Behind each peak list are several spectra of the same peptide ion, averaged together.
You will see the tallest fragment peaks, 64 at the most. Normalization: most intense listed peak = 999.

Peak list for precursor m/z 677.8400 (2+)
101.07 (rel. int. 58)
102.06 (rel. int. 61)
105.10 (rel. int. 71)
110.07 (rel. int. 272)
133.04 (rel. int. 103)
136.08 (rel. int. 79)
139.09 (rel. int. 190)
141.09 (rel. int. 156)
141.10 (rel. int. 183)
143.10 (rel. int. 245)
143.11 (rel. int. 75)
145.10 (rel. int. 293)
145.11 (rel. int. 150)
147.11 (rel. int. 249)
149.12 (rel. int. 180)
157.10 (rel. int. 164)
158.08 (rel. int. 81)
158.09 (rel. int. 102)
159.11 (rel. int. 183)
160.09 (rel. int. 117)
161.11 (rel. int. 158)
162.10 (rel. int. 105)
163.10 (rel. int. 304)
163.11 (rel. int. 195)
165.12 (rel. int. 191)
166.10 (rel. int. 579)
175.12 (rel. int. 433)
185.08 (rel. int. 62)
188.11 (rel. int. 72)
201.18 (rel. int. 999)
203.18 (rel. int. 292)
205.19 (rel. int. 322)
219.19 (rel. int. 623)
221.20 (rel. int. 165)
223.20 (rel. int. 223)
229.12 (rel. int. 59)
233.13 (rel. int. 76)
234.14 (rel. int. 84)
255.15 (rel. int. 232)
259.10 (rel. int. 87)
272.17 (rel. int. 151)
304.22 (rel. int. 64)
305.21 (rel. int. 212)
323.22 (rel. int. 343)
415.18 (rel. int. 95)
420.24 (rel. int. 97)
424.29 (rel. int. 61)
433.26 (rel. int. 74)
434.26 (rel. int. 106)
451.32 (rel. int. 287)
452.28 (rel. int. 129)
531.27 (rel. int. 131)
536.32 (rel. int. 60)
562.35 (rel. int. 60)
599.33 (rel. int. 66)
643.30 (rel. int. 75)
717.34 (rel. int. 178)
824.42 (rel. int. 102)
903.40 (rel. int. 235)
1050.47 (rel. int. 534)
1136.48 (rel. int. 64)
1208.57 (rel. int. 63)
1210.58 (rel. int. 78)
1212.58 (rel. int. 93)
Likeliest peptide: [+304.2054]-FGEGEVC[+57.0215]PR [99%]
Modified residues: an iTRAQ 8-plex tag on the N-terminus and carbamidomethylation on C7
Bonds covered: 5 of 8
Protein match: Nucleoside diphosphate kinase (ndk, P0A763)
Residues: 133-141
Species: Escherichia coli
Residues whose order the peaks leave open: G2-E3, G4-E5, V6-C7
Labelled peaks: 175.12: y1; 272.17: y2; 531.27: y4; 717.34: y6; 903.40: y8; 452.28: b1; 824.42: b5; 158.09: y1-NH3; 255.15: y2-NH3; 415.18: y3-NH3; 643.30: y5-NH3; 424.29: a1; 102.06: imm(E); 133.04: imm(C(cam)); 305.21: intact tag

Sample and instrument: Organism of origin: Escherichia coli. The experiment used HCD for fragmentation.